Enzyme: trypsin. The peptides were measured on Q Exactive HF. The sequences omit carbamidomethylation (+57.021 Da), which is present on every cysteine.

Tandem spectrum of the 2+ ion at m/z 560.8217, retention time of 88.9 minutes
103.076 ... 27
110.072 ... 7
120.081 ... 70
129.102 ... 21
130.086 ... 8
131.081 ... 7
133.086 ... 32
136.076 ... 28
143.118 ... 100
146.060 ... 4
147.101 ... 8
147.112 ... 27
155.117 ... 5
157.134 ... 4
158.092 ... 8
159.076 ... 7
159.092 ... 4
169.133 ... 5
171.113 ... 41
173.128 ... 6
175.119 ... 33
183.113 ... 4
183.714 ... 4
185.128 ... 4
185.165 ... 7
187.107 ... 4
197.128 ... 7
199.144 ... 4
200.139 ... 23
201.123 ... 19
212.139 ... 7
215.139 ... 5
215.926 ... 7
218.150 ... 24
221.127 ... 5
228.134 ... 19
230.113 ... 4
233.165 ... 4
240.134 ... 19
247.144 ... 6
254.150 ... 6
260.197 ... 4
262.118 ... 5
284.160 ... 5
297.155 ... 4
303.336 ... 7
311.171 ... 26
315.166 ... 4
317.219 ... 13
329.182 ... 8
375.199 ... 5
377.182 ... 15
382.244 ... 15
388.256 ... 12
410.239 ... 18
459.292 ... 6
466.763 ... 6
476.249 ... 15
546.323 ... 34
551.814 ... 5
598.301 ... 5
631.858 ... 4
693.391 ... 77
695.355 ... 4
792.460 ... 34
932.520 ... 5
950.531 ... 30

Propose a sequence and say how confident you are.
GLGTVFSAAVAK (confidence 0.99)

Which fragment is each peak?
imm(F) (120.081), y1-H2O (129.102), y1-NH3 (130.086), int GT-CO (131.081), a2 (143.118), y1 (147.112), int GT (159.076), b2 (171.113), a3 (200.139), y2-NH3 (201.123), y2 (218.150), b3 (228.134), int SAA (230.113), int VF (247.144), b4-H2O (311.171), y3 (317.219), b4 (329.182), int FSAA (377.182), y4 (388.256), b5-H2O (410.239), y5 (459.292), y10-H2O^2 (466.763), y6 (546.323), prec-H2O^2 (551.814), y7 (693.391), y8 (792.460), y10-H2O (932.520), y10 (950.531)

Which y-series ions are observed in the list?
y1, y2, y3, y4, y5, y6, y7, y8 and y10.